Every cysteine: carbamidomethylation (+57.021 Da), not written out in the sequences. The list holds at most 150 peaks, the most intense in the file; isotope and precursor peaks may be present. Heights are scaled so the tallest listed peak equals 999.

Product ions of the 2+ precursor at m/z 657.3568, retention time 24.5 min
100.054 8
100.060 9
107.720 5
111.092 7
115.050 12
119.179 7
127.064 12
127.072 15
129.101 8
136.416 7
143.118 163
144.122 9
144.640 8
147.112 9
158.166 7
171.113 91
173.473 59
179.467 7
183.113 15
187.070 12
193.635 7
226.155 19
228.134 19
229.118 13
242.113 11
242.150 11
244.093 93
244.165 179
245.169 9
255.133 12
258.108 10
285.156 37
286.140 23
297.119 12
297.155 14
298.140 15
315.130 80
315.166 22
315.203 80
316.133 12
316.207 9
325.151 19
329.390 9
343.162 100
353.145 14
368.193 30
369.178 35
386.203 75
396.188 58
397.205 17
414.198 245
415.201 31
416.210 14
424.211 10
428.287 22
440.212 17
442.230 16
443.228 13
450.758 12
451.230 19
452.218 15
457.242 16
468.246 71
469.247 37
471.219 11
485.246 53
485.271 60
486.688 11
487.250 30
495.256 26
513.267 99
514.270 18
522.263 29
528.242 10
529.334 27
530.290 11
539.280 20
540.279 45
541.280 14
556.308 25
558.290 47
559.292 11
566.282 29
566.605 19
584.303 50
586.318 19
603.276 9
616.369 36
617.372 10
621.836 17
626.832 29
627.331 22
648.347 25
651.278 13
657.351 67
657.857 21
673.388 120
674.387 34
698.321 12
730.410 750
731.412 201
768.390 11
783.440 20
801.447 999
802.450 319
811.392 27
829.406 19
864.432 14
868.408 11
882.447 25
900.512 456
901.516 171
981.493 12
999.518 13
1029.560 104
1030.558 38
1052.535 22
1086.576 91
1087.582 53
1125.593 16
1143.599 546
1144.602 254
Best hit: AVGGEVAGGSTLAPK (confidence 99%)
Modifications: none | Calculated monoisotopic mass: 1312.6987 Da | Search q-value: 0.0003 | Residues whose order the peaks leave open: none
Fragment annotation:
147.112,y1
244.165,y2
315.203,y3
428.287,y4
529.334,y5
616.369,y6
673.388,y7
730.410,y8
801.447,y9
900.512,y10
450.758,y10^2+
1029.560,y11
1086.576,y12
1143.599,y13
621.836,y14^2+
171.113,b2
228.134,b3
285.156,b4
414.198,b5
513.267,b6
584.303,b7
999.518,b12
129.101,y1-18
226.155,y2-18
783.440,y9-18
1125.593,y13-18
396.188,b5-18
495.256,b6-18
868.408,b11-18
981.493,b12-18
1052.535,b13-18
143.118,a2
386.203,a5
485.271,a6
556.308,a7
648.347,precursor-18^2+
115.050,internal GG
187.070,internal GE
229.118,internal EV
244.093,internal GGE
286.140,internal GEV
343.162,internal VGGE
144.122,a2 M+1
245.169,y2 M+1
316.207,y3 M+1
415.201,b5 M+1
514.270,b6 M+1
617.372,y6 M+1
674.387,y7 M+1
731.412,y8 M+1
802.450,y9 M+1
901.516,y10 M+1
1030.558,y11 M+1
1087.582,y12 M+1
1144.602,y13 M+1

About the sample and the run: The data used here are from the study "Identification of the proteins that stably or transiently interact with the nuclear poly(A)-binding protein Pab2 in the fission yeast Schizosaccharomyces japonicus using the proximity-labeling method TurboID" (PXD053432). Sample organism: Schizosaccharomyces japonicus. Digestion enzyme: trypsin. Which instrument and fragmentation? Orbitrap Fusion and HCD.